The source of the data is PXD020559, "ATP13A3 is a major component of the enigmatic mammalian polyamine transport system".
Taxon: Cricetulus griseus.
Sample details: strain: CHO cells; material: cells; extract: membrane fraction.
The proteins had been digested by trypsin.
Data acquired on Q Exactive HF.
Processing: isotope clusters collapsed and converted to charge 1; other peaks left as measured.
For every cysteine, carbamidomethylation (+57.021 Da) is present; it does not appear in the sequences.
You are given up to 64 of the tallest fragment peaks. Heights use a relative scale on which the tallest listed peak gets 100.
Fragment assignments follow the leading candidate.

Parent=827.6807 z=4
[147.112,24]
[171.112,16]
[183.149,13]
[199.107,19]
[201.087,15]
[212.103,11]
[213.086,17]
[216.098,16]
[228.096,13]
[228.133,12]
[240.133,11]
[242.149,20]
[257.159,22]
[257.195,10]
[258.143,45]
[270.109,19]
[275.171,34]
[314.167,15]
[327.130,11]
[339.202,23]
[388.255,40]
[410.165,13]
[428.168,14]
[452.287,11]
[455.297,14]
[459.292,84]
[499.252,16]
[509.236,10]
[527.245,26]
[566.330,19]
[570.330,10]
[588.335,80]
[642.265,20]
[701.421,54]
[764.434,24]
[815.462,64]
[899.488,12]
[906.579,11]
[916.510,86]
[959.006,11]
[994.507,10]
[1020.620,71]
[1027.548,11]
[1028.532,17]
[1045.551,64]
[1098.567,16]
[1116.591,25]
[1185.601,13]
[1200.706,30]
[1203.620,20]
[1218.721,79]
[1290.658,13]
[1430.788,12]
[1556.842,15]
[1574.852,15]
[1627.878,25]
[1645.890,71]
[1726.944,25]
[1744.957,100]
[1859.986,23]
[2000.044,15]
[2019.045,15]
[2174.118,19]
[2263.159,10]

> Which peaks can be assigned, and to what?
147.112 = y1 +K, 275.171 = y2 +Q, 388.255 = y3 +L, 459.292 = y4 +A, 588.335 = y5 +E, 701.421 = y6 +L, 815.462 = y7 +N, 916.510 = y8 +T, 1045.551 = y9 +E, 1116.591 = y10 +A, 1203.620 = y11 +S, 1290.658 = y12 +S, 257.195 = b2 +KK, 455.297 = b4 +PT, 906.579 = b8, 1020.620 = b9 +N, 1218.721 = b11 +PT, 1430.788 = b13 +PD, 1574.852 = b15 +GS, 1645.890 = b16 +A, 1744.957 = b17 +V, 1859.986 = b18 +N[Deamidated], 959.006 = b19^2+ +G, 2263.159 = b23, 257.159 = y2-H2O, 258.143 = y2-NH3, 899.488 = y8-NH3, 1027.548 = y9-H2O, 1028.532 = y9-NH3, 1185.601 = y11-H2O, 1200.706 = b11-H2O, 1556.842 = b15-H2O, 1627.878 = b16-H2O, 1726.944 = b17-H2O, 2000.044 = b20-H2O, 2174.118 = b22-H2O, 171.112 = internal AV, 199.107 = internal PT, 201.087 = internal AE, 212.103 = internal NP, 213.086 = internal PD, 216.098 = internal TN, 228.133 = internal LN, 242.149 = internal IQ, 270.109 = internal PDG, 339.202 = internal PIQ, 452.287 = internal PIQL, 527.245 = internal PDGSAV, 566.330 = internal PIQLN

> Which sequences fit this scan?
{"KKPTPIQLNPTPDGSAVN[Deamidated]GTSSAETNLEALQK": "95%"}

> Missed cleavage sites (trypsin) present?
1, namely after K1.